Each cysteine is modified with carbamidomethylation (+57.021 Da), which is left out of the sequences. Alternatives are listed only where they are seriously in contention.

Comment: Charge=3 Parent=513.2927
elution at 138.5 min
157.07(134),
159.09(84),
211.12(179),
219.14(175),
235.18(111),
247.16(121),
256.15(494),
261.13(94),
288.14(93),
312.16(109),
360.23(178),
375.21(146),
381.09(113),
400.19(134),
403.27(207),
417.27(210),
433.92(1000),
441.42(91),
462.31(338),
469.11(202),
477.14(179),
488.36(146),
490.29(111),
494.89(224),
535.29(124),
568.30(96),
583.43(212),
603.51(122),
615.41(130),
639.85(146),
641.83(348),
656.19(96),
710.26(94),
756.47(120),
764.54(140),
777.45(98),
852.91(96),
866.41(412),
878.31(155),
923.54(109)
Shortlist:
1. GVVFIVPGLGEHTGR (prob. 0.98)
Precursor mass error: +9.7 ppm
Explained intensity: 34%
Backbone bonds with an ion: 7 of 14
Neutral mass: 1536.856 Da
Order not shown by the fragments: G1-V2, I5-V6, P7-L9, G10-E11, T13-R15
Peak annotations: 157.07: b2, 256.15: b3, 375.21: a4, 403.27: b4, 462.31: y9++, 488.36: a5 or y14-H2O+++, 535.29: b11++, 568.30: y11++, 603.51: b12++, 615.41: b6, 641.83: y12++, 656.19: y6, 923.54: y9

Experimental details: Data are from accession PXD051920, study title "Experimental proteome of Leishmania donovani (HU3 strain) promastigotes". The sample material stems from Leishmania donovani. Sample conditions: strain: HU3; material: promastigote cells; time: mid-logarithmic growth phase; medium: RPMI with 10% fetal bovine serum and hemin. Proteins were digested with trypsin. Instrument: LTQ Orbitrap Velos. Fragment tolerance: 0.5 m/z.